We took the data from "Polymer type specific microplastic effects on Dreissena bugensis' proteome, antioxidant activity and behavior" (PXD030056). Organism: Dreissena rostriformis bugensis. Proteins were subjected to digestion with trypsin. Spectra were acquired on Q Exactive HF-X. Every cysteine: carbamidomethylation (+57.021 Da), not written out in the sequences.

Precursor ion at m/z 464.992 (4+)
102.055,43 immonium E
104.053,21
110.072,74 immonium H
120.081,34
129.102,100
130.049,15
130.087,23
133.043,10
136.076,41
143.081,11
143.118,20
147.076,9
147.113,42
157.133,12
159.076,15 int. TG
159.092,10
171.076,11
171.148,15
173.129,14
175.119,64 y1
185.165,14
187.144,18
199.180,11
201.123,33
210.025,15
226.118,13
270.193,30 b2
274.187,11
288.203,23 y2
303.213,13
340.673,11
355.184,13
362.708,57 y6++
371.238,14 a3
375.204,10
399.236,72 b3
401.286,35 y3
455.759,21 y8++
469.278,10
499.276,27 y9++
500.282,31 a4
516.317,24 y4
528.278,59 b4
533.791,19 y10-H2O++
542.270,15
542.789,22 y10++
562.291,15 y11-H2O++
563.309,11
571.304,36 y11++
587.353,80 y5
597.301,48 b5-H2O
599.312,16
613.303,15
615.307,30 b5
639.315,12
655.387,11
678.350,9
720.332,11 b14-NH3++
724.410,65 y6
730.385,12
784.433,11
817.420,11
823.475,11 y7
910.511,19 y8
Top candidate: RLEESTGSSSVHADLIR, 99%
Formula: C76H129N25O29; Monoisotopic mass: 1855.9388 Da; Backbone bonds with an ion: 15 of 16; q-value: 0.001; Source protein: Paramyosin (DPMN_112278, A0A9D4QQI0); Precursor neutral mass: 1855.939 Da; Peptide ends: one end was not made by the enzyme